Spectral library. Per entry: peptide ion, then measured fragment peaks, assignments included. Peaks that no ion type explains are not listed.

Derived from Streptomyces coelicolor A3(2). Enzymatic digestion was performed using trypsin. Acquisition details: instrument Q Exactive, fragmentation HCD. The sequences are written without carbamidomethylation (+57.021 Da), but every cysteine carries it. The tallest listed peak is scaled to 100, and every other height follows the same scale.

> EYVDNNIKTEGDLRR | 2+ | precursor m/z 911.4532
112.086 8 immonium R-NH3
136.074 19 immonium Y
157.107 8 y1-H2O
175.117 73 y1
215.101 7 internal-VD
229.091 9 internal-NN
230.075 6 internal-DN
265.116 39 a2
293.111 18 b2
344.117 7 internal-DNN
427.274 13 y3-NH3
444.300 43 y3
598.336 8 y5-H2O
599.323 8 y5-NH3
616.343 12 y5
649.345 11 y11-H2O 2+
649.839 29 y11-NH3 2+
658.352 100 y11 2+
707.358 7 y12-NH3 2+
765.401 7 y13 2+
829.407 13 y7-NH3
846.929 8 y14 2+
902.447 57 p-H2O 2+
957.513 13 y8-NH3
974.531 8 y8
1070.584 7 y9-NH3
1378.591 7 b12
Assignment confidence: 0.99

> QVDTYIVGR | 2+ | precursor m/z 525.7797
101.071 18 a1
136.075 100 immonium Y
158.091 29 y1-NH3
175.117 53 y1
189.086 17 internal-DT-CO
200.138 58 a2
210.122 29 b2-H2O
211.106 25 b2-NH3
215.113 29 y2-NH3
217.080 16 internal-DT
232.138 47 y2
237.121 22 internal-TY-CO
265.116 18 internal-TY
314.179 21 y3-NH3
325.148 19 b3-H2O
331.206 66 y3
362.132 32 internal-DTY-H2O
380.142 21 internal-DTY
427.180 16 b4-NH3
444.289 81 y4
516.774 20 p-H2O 2+
607.352 56 y5
708.397 60 y6
823.424 100 y7
Assignment confidence: 0.99